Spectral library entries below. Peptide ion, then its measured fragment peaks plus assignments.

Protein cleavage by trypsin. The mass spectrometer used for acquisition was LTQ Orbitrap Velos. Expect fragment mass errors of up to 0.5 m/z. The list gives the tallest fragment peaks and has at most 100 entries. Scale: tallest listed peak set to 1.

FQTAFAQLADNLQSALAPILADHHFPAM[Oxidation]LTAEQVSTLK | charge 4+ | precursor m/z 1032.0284
(595.44, 0.10) [b5]
(633.33, 0.28)
(667.28, 0.10)
(736.37, 0.10)
(738.46, 0.11)
(776.14, 0.10)
(777.61, 0.12)
(778.74, 0.13)
(785.82, 0.09)
(794.54, 0.14)
(795.49, 0.16)
(803.41, 0.12)
(804.37, 0.15) [y7]
(841.00, 0.16)
(847.46, 0.15)
(873.47, 0.10)
(884.62, 0.11)
(889.49, 0.15)
(907.24, 0.23)
(908.59, 0.10)
(917.86, 0.09)
(918.62, 0.16)
(922.43, 0.12)
(923.83, 0.15)
(930.14, 0.13)
(930.95, 0.10)
(931.60, 0.12)
(941.61, 0.13)
(960.48, 0.11)
(961.43, 0.10)
(964.14, 0.09)
(967.16, 0.10)
(968.76, 0.11)
(977.55, 0.17)
(978.45, 0.10)
(979.59, 0.17)
(988.51, 0.11)
(997.68, 0.10)
(1000.17, 0.12)
(1001.56, 0.12)
(1006.67, 0.19)
(1007.61, 0.16)
(1011.81, 0.09)
(1012.69, 0.16)
(1013.52, 0.15)
(1014.55, 0.14)
(1015.41, 0.15)
(1016.33, 0.10)
(1049.83, 0.12)
(1063.11, 0.17) [y19^2]
(1065.34, 0.10)
(1073.81, 0.45) [y30^3]
(1074.68, 0.22)
(1081.58, 0.14)
(1082.52, 0.11)
(1088.69, 0.10)
(1089.54, 0.14) [y10]
(1090.65, 0.10) [y10 13C]
(1105.17, 0.11)
(1111.68, 0.32) [y31^3]
(1112.55, 0.12)
(1114.83, 0.09)
(1118.62, 0.11)
(1120.79, 0.12)
(1127.22, 0.12)
(1148.19, 0.10)
(1149.03, 0.23)
(1154.40, 0.28)
(1155.69, 0.12)
(1168.20, 1.00) [y21^2]
(1169.20, 0.56)
(1170.29, 0.14)
(1172.62, 0.11)
(1177.86, 0.33) [y33^3]
(1178.63, 0.22)
(1203.91, 0.36) [y22^2]
(1204.79, 0.26)
(1205.82, 0.10)
(1207.66, 0.09) [b11]
(1221.88, 0.14)
(1226.56, 0.23)
(1227.33, 0.37)
(1231.75, 0.12)
(1250.91, 0.22)
(1252.19, 0.11)
(1259.94, 0.15)
(1260.80, 0.21)
(1261.68, 0.11)
(1284.31, 0.43) [y36^3]
(1285.16, 0.18)
(1289.08, 0.11)
(1295.90, 0.17) [y24^2]
(1307.64, 0.10) [y12]
(1339.23, 0.26) [y25^2]
(1340.27, 0.26)
(1360.72, 0.10)
(1361.76, 0.12)
(1394.91, 0.13)
(1403.92, 0.14)
(1404.77, 0.10)
Match confidence: secure

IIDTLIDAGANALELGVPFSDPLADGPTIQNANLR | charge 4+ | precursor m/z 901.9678
(513.95, 0.07)
(556.43, 0.05) [b5]
(587.42, 0.05) [y5]
(599.64, 0.04)
(635.62, 0.04)
(669.52, 0.06) [b6]
(670.49, 0.04)
(706.59, 0.07)
(708.42, 0.03)
(715.52, 0.09) [y6]
(716.57, 0.05) [y6 13C]
(728.49, 0.03)
(740.64, 0.06)
(741.57, 0.03)
(743.55, 0.03)
(763.11, 0.09)
(769.51, 0.05)
(772.66, 0.05)
(778.52, 0.03)
(782.74, 0.04)
(784.61, 0.03) [b7]
(785.62, 0.04)
(786.71, 0.03)
(788.67, 0.04)
(789.58, 0.03)
(790.70, 0.03)
(791.69, 0.30)
(792.54, 0.07)
(797.71, 0.03)
(798.60, 0.04)
(807.77, 0.04)
(826.60, 0.03)
(827.54, 0.04)
(828.60, 0.03)
(841.21, 0.48)
(842.17, 0.14)
(843.37, 0.08)
(844.24, 0.05)
(847.55, 0.03)
(848.66, 0.03)
(855.55, 0.06) [b8]
(856.54, 0.05)
(857.53, 0.05)
(858.60, 0.04)
(867.56, 0.05)
(870.85, 0.04)
(871.68, 0.03)
(872.66, 0.03)
(873.59, 0.04)
(876.52, 0.05)
(877.79, 0.04)
(879.73, 0.05)
(880.65, 0.04)
(882.52, 0.04)
(883.57, 0.07)
(884.60, 0.10) [a9]
(885.60, 0.07)
(886.56, 0.03)
(888.54, 0.03)
(889.62, 0.04)
(890.50, 0.03)
(892.59, 0.04)
(914.52, 0.03)
(929.70, 0.03) [y8]
(953.31, 0.03)
(954.75, 0.19) [y18-18^2]
(955.66, 0.06)
(958.82, 0.04)
(962.33, 0.03)
(963.77, 1.00) [y18^2]
(964.64, 0.35)
(965.64, 0.05)
(983.57, 0.05) [b10]
(1010.64, 0.03)
(1012.79, 0.08)
(1013.67, 0.08)
(1026.62, 0.06) [y9]
(1027.65, 0.04) [y9 13C]
(1032.68, 0.03)
(1033.60, 0.03)
(1040.81, 0.03)
(1041.82, 0.15) [y20^2]
(1042.56, 0.05)
(1059.65, 0.03)
(1065.74, 0.04)
(1083.57, 0.03) [y10]
(1084.44, 0.04)
(1097.74, 0.03) [b11]
(1098.61, 0.05)
(1122.30, 0.03)
(1123.47, 0.03)
(1124.61, 0.03)
(1125.63, 0.04)
(1164.92, 0.08)
(1165.80, 0.06)
(1192.67, 0.04)
(1411.77, 0.04)
(1581.72, 0.03)
(1680.78, 0.05)
(1681.97, 0.04)
Match confidence: secure

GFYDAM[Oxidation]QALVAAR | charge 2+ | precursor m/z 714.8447
(246.18, 0.18) [y2]
(272.21, 0.12)
(317.23, 0.77) [y3]
(385.25, 0.11)
(409.21, 0.27)
(416.29, 0.71) [y4]
(417.30, 0.14) [y4 13C]
(437.21, 0.25)
(482.27, 0.10)
(483.40, 0.10)
(499.33, 0.16)
(529.41, 0.36) [y5]
(530.39, 0.11) [y5 13C]
(536.30, 0.17) [b5-18]
(537.27, 0.09)
(543.26, 0.18)
(544.30, 0.12)
(554.26, 0.16) [b5]
(556.39, 0.69)
(557.40, 0.21)
(577.94, 0.20)
(600.40, 0.33) [y6]
(601.43, 0.14) [y6 13C]
(612.97, 0.78) [y11^2]
(613.94, 0.10)
(620.55, 0.12)
(621.47, 0.12)
(625.20, 0.13)
(627.51, 0.14)
(629.37, 0.21)
(630.40, 0.09)
(643.14, 0.15)
(646.35, 0.22)
(647.45, 0.10)
(664.77, 0.09)
(665.47, 0.11)
(667.55, 0.09)
(668.44, 0.15)
(669.49, 0.26)
(670.43, 0.18)
(676.56, 0.10)
(681.31, 0.10)
(682.20, 0.14)
(683.20, 0.35)
(684.37, 0.09)
(685.53, 0.09)
(686.59, 0.09)
(687.58, 0.12)
(691.64, 0.10)
(692.69, 0.11)
(693.52, 0.09)
(695.54, 0.27)
(696.57, 0.39)
(697.55, 0.37)
(698.54, 0.12)
(700.63, 0.11)
(701.37, 0.19) [b6]
(702.40, 0.16)
(703.21, 0.13)
(704.56, 0.64)
(705.54, 0.35)
(728.46, 0.26) [y7]
(729.45, 0.13) [y7 13C]
(780.36, 0.40)
(781.38, 0.18)
(783.46, 0.30)
(784.51, 0.13)
(829.42, 0.14) [b7]
(853.33, 0.18)
(870.45, 0.31)
(871.53, 0.17)
(875.52, 0.35) [y8]
(876.52, 0.16) [y8 13C]
(882.53, 0.09)
(883.50, 0.10)
(895.47, 0.09)
(900.38, 0.23) [b8]
(927.43, 0.29)
(928.43, 0.16)
(929.55, 0.11)
(935.61, 0.14)
(946.54, 0.23) [y9]
(947.53, 0.12) [y9 13C]
(989.54, 0.12)
(997.58, 0.10)
(1013.39, 0.53) [b9]
(1014.45, 0.19) [b9 13C]
(1041.47, 0.35)
(1042.43, 0.20)
(1043.46, 0.13)
(1061.57, 0.37) [y10]
(1062.56, 0.23) [y10 13C]
(1094.50, 0.09) [b10-18]
(1095.49, 0.10) [b10-17]
(1112.47, 1.00) [b10]
(1113.50, 0.52) [b10 13C]
(1183.54, 0.29) [b11]
(1184.52, 0.14) [b11 13C]
(1254.56, 0.18) [b12]
(1255.64, 0.11) [b12 13C]
Match confidence: secure

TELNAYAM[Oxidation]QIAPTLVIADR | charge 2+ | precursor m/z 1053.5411
(361.21, 0.06) [y3]
(474.33, 0.15) [y4]
(475.36, 0.04) [y4 13C]
(529.38, 0.03) [b5]
(573.41, 0.09) [y5]
(631.41, 0.03)
(657.42, 0.03)
(674.44, 0.04) [b6-18]
(675.41, 0.05) [b6-17]
(686.49, 0.03) [y6]
(687.45, 0.03)
(692.46, 0.04) [b6]
(745.41, 0.04) [b7-18]
(746.41, 0.05) [b7-17]
(763.43, 0.04) [b7]
(815.30, 0.04)
(875.53, 0.03)
(879.57, 0.03)
(884.58, 0.98) [y8]
(885.57, 0.41) [y8 13C]
(886.60, 0.09)
(893.40, 0.04) [b8-17]
(902.61, 0.05)
(910.49, 0.04) [b8]
(932.57, 0.03)
(937.32, 0.04)
(938.50, 0.06)
(939.19, 0.06)
(955.60, 1.00) [y9]
(956.62, 0.45) [y9 13C]
(957.62, 0.07)
(973.73, 0.03)
(977.64, 0.03)
(980.08, 0.04)
(987.63, 0.03)
(1000.81, 0.04)
(1009.63, 0.03)
(1014.75, 0.03)
(1015.78, 0.04)
(1017.11, 0.03)
(1018.17, 0.05)
(1019.45, 0.03)
(1020.54, 0.05) [b9-18]
(1021.65, 0.15)
(1022.64, 0.08)
(1025.27, 0.05)
(1031.30, 0.04)
(1032.49, 0.07)
(1033.50, 0.05)
(1034.67, 0.08)
(1035.53, 0.08)
(1036.40, 0.07)
(1037.25, 0.04)
(1038.46, 0.11) [b9]
(1039.55, 0.06) [b9 13C]
(1043.81, 0.03)
(1068.70, 0.19) [y10]
(1069.78, 0.11) [y10 13C]
(1074.67, 0.06)
(1075.63, 0.04)
(1088.84, 0.03)
(1106.89, 0.05)
(1109.71, 0.03)
(1123.61, 0.04) [a10]
(1124.61, 0.03)
(1133.55, 0.07) [b10-18]
(1134.58, 0.12) [b10-17]
(1135.62, 0.08) [b10-17 13C]
(1151.53, 0.34) [b10]
(1152.56, 0.20) [b10 13C]
(1153.61, 0.06)
(1158.70, 0.04)
(1159.57, 0.03)
(1173.65, 0.04)
(1185.64, 0.03)
(1187.60, 0.06)
(1196.73, 0.16) [y11]
(1197.75, 0.10) [y11 13C]
(1204.48, 0.12) [b11-18]
(1205.64, 0.15) [b11-17]
(1206.60, 0.07) [b11-17 13C]
(1222.56, 0.33) [b11]
(1223.65, 0.18) [b11 13C]
(1224.68, 0.06)
(1343.81, 0.18) [y12]
(1344.77, 0.09) [y12 13C]
(1345.76, 0.03)
(1414.75, 0.24) [y13]
(1415.81, 0.12) [y13 13C]
(1416.90, 0.06)
(1533.72, 0.03) [b14]
(1577.91, 0.09) [y14]
(1578.88, 0.08) [y14 13C]
(1579.81, 0.03)
(1632.91, 0.07) [b15]
(1633.90, 0.05) [b15 13C]
(1648.83, 0.03) [y15]
(1746.04, 0.06) [b16]
(1746.90, 0.06) [b16 13C]
(1747.90, 0.03)
Match confidence: secure

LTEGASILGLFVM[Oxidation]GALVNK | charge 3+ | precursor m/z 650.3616
(244.14, 0.20) [y2-17]
(261.14, 0.33) [y2]
(360.24, 0.38) [y3]
(374.33, 0.24)
(424.32, 0.21)
(472.31, 0.14) [b5]
(473.33, 0.48) [y4]
(485.40, 0.13)
(497.68, 0.19)
(537.41, 0.12)
(544.28, 0.22) [y5]
(551.65, 0.20)
(552.35, 0.16)
(564.41, 0.13)
(567.31, 0.12)
(582.96, 0.35) [y11^2]
(584.17, 0.15)
(585.17, 0.16)
(587.38, 0.18)
(588.36, 0.17)
(600.60, 0.17)
(601.45, 0.82) [y6 or b12^2]
(602.43, 0.17)
(605.48, 0.23)
(606.45, 0.15)
(617.19, 0.15)
(618.51, 0.24)
(621.45, 0.15)
(622.54, 0.14)
(624.31, 0.13)
(625.52, 0.22)
(626.67, 0.13)
(627.59, 0.29)
(628.55, 0.21)
(629.70, 0.14)
(630.57, 0.17)
(631.51, 0.42)
(632.35, 0.47)
(633.32, 0.34)
(634.53, 0.28)
(635.48, 0.22)
(636.44, 0.19)
(637.58, 0.36)
(638.62, 0.32)
(639.58, 0.51) [y12^2]
(640.66, 0.27)
(641.54, 0.18)
(672.40, 0.28) [b7]
(674.79, 0.18)
(675.54, 0.14)
(677.44, 0.13)
(703.54, 0.20) [b14^2]
(714.41, 0.21)
(717.50, 0.16)
(718.64, 0.13)
(729.74, 0.13)
(730.43, 0.16)
(731.44, 0.15)
(734.61, 0.16)
(739.07, 1.00) [b15^2]
(740.14, 0.15)
(748.41, 0.52) [y7]
(749.44, 0.26) [y7 13C]
(754.61, 0.13)
(759.77, 0.18)
(767.45, 0.14) [b8-18]
(777.94, 0.19)
(779.19, 0.13)
(785.37, 0.29) [b8]
(786.50, 0.29)
(787.67, 0.13)
(788.66, 0.15)
(793.45, 0.14)
(795.26, 0.76) [b16^2]
(795.99, 0.54)
(803.54, 0.13) [y16^2]
(808.62, 0.14)
(827.67, 0.15)
(829.79, 0.13)
(836.58, 0.19)
(842.52, 0.17) [b9]
(843.67, 0.16)
(844.83, 0.66) [b17^2]
(845.51, 0.62)
(847.50, 0.28) [y8]
(848.44, 0.17) [y8 13C]
(853.12, 0.67)
(853.92, 0.19)
(854.69, 0.13)
(858.79, 0.16)
(859.65, 0.17)
(868.14, 0.47) [y17^2]
(902.09, 0.28) [b18^2]
(910.72, 0.40)
(911.59, 0.22)
(937.59, 0.15) [b10-18]
(955.54, 0.47) [b10]
(956.59, 0.15) [b10 13C]
(994.55, 0.18) [y9]
(1102.58, 0.18) [b11]
Match confidence: secure